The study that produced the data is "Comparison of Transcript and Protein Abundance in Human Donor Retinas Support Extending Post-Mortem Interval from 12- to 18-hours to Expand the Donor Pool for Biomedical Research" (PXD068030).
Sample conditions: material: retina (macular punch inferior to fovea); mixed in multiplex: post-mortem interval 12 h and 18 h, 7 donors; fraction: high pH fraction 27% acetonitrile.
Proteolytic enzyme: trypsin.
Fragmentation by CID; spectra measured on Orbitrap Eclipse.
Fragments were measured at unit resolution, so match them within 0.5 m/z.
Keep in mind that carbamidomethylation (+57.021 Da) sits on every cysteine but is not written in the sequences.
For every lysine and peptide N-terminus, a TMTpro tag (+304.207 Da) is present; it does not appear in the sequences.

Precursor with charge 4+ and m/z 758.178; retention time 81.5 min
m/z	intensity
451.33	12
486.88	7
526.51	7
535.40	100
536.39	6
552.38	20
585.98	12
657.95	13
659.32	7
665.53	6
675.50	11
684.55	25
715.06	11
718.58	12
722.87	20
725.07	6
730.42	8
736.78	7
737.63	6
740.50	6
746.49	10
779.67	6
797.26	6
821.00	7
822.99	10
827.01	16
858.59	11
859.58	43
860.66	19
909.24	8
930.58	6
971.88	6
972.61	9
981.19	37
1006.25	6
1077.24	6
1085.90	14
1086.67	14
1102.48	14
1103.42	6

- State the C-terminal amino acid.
  K (lysine).

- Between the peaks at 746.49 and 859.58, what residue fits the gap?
  Taking the difference yields 113.09, in agreement with leucine or isoleucine (L/I), residue mass 113.08.

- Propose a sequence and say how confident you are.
  ASLVALPEQTASEEETPPPLLTK, 99%

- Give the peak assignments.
  451.33 is y1; 486.88 is y6(2+); 535.40 is y7(2+) or y2-NH3; 552.38 is y2; 585.98 is y8(2+); 657.95 is b10(2+); 665.53 is y3; 675.50 is b4; 684.55 is b11-H2O(2+); 715.06 is y10(2+); 746.49 is b5; 779.67 is y11(2+); 822.99 is y12(2+); 858.59 is y13(2+) or y5-NH3; 859.58 is b6; 860.66 is b6+i; 909.24 is y14(2+); 930.58 is b15(2+); 972.61 is y6; 981.19 is b16(2+); 1077.24 is y17-H2O(2+)

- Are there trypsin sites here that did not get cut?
  Zero missed sites.

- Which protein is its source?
  Apoptotic chromatin condensation inducer in the nucleus (ACIN1, Q9UKV3), residues 399 to 421.

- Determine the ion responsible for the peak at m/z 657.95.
  Identity of m/z 657.95: b10(2+) - the first 10 residues (ASLVALPEQT), charge 2+.